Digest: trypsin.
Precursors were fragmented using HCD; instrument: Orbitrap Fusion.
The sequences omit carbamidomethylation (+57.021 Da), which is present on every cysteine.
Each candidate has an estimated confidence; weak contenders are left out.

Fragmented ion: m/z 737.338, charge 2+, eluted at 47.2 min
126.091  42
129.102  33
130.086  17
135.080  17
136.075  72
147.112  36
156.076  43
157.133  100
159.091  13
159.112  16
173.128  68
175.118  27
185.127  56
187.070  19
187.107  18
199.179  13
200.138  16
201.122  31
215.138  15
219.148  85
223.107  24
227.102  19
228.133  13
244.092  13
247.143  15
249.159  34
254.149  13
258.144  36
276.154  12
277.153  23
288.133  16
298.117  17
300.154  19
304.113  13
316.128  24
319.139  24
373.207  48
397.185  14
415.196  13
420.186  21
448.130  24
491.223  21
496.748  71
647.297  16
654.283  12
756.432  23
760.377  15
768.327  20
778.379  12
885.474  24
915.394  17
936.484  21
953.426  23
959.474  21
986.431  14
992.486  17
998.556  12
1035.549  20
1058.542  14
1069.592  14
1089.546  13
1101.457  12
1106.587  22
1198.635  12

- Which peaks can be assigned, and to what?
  [(156.076, "y1 +H"), (319.139, "y2 +Y"), (420.186, "y3 +T"), (491.223, "y4 +A"), (654.283, "y5 +Y"), (768.327, "y6 +N"), (915.394, "y7 +F"), (986.431, "y8 +A"), (1101.457, "y9 +D"), (185.127, "b2 +AL"), (373.207, "b4 +ST"), (254.149, "b3-H2O"), (157.133, "a2"), (304.113, "internal STD"), (136.075, "imm(Y)")]

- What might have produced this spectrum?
  ALSTDAFNYATYH (prob. 99%)

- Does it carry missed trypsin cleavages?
  It has none.